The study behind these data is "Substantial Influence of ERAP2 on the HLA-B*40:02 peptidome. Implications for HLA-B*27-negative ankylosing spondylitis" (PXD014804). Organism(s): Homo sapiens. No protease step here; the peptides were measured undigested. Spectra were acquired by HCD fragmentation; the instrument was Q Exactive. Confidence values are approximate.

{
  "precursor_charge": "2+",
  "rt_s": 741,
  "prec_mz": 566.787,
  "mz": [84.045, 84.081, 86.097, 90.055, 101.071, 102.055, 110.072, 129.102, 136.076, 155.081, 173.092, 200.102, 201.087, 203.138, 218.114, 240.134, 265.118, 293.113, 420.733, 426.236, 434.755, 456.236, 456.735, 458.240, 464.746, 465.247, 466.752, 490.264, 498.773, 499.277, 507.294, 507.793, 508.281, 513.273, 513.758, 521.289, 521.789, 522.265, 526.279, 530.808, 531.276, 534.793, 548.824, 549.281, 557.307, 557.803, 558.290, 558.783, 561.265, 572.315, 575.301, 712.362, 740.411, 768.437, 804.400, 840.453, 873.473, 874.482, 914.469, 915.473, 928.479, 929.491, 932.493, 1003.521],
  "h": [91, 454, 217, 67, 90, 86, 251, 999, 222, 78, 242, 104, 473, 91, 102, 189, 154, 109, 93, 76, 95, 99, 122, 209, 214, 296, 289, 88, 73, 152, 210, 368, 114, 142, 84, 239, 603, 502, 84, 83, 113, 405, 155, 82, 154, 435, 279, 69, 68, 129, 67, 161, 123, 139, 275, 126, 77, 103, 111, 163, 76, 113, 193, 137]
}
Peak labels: 90.06 [y1 +A]; 575.30 [y5]; 712.36 [y6 +H]; 840.45 [y7 +K]; 420.73 [y7++]; 293.11 [b2 +YE]; 914.47 [b7]; 522.27 [b8++ +E]; 201.09 [y2-H2O]; 513.76 [b8-NH3++]; 265.12 [a2]; 84.05 [imm E-H2O]; 84.08 [imm K-NH3]; 102.06 [imm E]; 110.07 [imm H]; 136.08 [imm Y]
Top hit: YEKHKEVEA (confident, 99%)
Modifications: none
Calculated mass: 1131.5560 Da
Bonds covered: 5 of 8
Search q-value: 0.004
Protein match: Eukaryotic translation initiation factor 5B (EIF5B, O60841)
Observed mass: 1131.559 Da
Order not shown by the fragments: Y1-E2, K5-V7